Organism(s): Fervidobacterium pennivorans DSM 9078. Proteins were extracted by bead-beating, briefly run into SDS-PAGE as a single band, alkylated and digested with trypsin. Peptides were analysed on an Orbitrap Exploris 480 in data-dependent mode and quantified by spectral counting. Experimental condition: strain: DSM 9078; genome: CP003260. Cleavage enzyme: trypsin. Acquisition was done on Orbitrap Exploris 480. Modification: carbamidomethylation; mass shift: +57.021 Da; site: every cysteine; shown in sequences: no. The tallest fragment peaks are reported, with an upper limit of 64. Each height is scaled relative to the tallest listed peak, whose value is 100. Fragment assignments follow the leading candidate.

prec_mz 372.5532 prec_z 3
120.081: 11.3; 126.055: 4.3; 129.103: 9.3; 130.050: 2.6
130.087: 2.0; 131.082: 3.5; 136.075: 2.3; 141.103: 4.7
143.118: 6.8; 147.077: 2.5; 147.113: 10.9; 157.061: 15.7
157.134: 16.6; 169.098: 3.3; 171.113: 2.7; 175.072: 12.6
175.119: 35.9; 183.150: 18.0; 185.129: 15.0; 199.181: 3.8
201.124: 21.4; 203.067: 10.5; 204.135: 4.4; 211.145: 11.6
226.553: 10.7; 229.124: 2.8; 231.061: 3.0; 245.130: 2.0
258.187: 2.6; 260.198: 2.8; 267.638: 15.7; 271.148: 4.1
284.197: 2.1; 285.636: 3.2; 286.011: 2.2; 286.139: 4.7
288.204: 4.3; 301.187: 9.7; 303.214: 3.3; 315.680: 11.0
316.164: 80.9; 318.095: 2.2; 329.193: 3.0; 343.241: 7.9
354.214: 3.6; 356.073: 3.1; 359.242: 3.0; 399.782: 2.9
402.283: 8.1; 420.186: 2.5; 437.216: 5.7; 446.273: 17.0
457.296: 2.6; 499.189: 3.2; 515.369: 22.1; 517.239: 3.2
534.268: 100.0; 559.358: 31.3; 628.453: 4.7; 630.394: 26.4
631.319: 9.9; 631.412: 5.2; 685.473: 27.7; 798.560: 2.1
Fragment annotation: y1 175.119, y6 685.473, y4 515.369, a2 175.072, b2 203.067, y3 402.283, y6^2 343.241, internal DLG 286.139, y5 628.453, y2 303.214, y7^2 399.782, y4^2 258.187, y8^2 457.296, b3 318.095, internal LGI 284.197, y7 798.560
Interpretation: SDDLGILVKR
Confidence: 99%
Mass error: +2.8 ppm; Stretches of unproven order: S1-D2
Likely co-fragmented peptide: IALSLAR (2+, m/z 372.24): b2 185.129, y3 359.242, y4 446.273, y5 559.358, y6 630.394